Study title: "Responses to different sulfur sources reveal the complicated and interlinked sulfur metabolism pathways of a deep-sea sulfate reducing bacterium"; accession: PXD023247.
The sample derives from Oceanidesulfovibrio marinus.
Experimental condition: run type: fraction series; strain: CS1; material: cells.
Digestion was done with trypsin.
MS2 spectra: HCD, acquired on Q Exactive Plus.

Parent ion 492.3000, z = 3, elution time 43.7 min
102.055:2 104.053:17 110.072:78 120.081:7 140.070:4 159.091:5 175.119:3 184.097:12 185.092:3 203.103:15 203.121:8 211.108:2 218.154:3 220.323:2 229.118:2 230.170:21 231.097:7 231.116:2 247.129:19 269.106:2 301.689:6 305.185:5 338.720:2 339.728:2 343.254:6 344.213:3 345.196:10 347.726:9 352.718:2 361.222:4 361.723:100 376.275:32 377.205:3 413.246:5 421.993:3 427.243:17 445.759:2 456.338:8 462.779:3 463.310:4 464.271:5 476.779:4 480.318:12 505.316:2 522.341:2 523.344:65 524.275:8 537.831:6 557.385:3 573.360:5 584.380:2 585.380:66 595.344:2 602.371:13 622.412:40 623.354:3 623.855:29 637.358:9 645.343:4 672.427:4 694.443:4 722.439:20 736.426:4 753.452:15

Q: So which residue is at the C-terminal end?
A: Lysine, i.e. K.

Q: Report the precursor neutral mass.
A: Computed: 1473.878 Da. Method: (m/z − 1.00728) × 3.

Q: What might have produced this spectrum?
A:
* [TMT6plex]-LLEHMVFK[TMT6plex] (99%)

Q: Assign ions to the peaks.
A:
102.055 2 immonium E
104.053 17 immonium M
110.072 78 immonium H
120.081 7 immonium F
140.070 4 ?
159.091 5 ?
175.119 3 ?
184.097 12 ?
185.092 3 ?
203.103 15 ?
203.121 8 internal MV-28
211.108 2 ?
218.154 3 ?
220.323 2 ?
229.118 2 ?
230.170 21 cleaved tag
231.097 7 ?
231.116 2 internal MV
247.129 19 ?
269.106 2 internal HM
301.689 6 ?
305.185 5 ?
338.720 2 ?
339.728 2 ?
343.254 6 b1
344.213 3 ?
345.196 10 ?
347.726 9 ?
352.718 2 b4-18(2+)
361.222 4 ?
361.723 100 b4(2+)
376.275 32 y1
377.205 3 ?
413.246 5 ?
421.993 3 ?
427.243 17 b5(2+)
445.759 2 y5(2+)
456.338 8 b2
462.779 3 ?
463.310 4 ?
464.271 5 ?
476.779 4 b6(2+)
480.318 12 ?
505.316 2 ?
522.341 2 ?
523.344 65 y2
524.275 8 ?
537.831 6 ?
557.385 3 a3
573.360 5 ?
584.380 2 ?
585.380 66 b3
595.344 2 ?
602.371 13 ?
622.412 40 y3
623.354 3 ?
623.855 29 ?
637.358 9 ?
645.343 4 ?
672.427 4 ?
694.443 4 a4
722.439 20 b4
736.426 4 y4-17
753.452 15 y4

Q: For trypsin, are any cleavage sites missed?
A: Zero missed sites.

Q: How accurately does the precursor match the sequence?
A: That is an error of -0.1 ppm, since the calculated m/z is 492.3001.

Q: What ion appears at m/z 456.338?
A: The m/z 456.338 peak is b2, meaning the first 2 residues (LL), charge 1+.

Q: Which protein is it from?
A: Insulinase family protein (E8L03_07705, A0ABX6NDZ7), residues 80 to 87; it is shared, with other genes numbering 1.